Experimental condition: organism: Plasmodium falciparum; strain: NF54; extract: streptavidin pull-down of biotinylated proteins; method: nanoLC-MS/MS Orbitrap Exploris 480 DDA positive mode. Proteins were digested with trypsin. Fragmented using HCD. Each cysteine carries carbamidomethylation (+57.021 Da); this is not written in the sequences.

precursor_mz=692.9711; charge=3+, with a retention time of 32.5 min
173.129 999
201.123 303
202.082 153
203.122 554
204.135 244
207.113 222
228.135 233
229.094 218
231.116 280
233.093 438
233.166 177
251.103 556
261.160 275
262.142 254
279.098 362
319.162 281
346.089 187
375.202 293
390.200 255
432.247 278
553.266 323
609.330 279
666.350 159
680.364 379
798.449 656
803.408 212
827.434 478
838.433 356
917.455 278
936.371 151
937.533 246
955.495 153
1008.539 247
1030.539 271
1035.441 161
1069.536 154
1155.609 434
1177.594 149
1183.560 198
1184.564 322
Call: YDDDYNNFLNHLYNEK
P(correct): 99%
Monoisotopic mass: 2075.8861 Da
Intensity explained: 25%
Interpreted peaks:
173.129 999 n/a
201.123 303 n/a
202.082 153 n/a
203.122 554 n/a
204.135 244 n/a
207.113 222 n/a
228.135 233 n/a
229.094 218 n/a
231.116 280 n/a
233.093 438 n/a
233.166 177 n/a
251.103 556 a2
261.160 275 n/a
262.142 254 n/a
279.098 362 b2
319.162 281 n/a
346.089 187 int. DDD
375.202 293 int. NFL
390.200 255 y3
432.247 278 n/a
553.266 323 y4
609.330 279 n/a
666.350 159 y5
680.364 379 n/a
798.449 656 n/a
803.408 212 y6
827.434 478 n/a
838.433 356 n/a
917.455 278 y7
936.371 151 n/a
937.533 246 n/a
955.495 153 n/a
1008.539 247 n/a
1030.539 271 y8
1035.441 161 n/a
1069.536 154 n/a
1155.609 434 n/a
1177.594 149 y9
1183.560 198 n/a
1184.564 322 n/a